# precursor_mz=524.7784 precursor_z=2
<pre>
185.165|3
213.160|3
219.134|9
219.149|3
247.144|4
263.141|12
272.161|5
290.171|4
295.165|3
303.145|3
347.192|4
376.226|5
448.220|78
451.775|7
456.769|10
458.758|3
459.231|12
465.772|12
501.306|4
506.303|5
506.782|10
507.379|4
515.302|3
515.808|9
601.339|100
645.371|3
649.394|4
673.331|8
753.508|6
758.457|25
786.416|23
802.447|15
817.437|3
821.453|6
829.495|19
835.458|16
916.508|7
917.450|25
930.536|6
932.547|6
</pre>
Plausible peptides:
  VYGQPQLML [very strong]
Modifications: none
Chemical formula: C48H77N11O13S
Precursor error: -0.1 ppm
Explained intensity: 52%
Bonds covered: 5 of 8
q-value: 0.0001
Organism: Homo sapiens
Neutral mass: 1047.542 Da
Order not fixed by the main ion series: V1-Y2, G3-Q4, P5-Q6
Peak labels: 601.339 [y5], 448.220 [b4], 917.450 [b8], 786.416 [b7], 263.141 [b2], 673.331 [b6], 376.226 [y3]
Probable second peptide in the scan: LLDRFLATV, charge 2, m/z 524.31; its peaks: 219.134 [y2], 290.171 [y3], 645.371 [b5], 758.457 [b6], 821.453 [y7], 829.495 [b7], 930.536 [b8]

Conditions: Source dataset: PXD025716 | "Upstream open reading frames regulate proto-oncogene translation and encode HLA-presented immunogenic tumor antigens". Sample species: Homo sapiens. Protease: none. Peptides were fragmented with CID.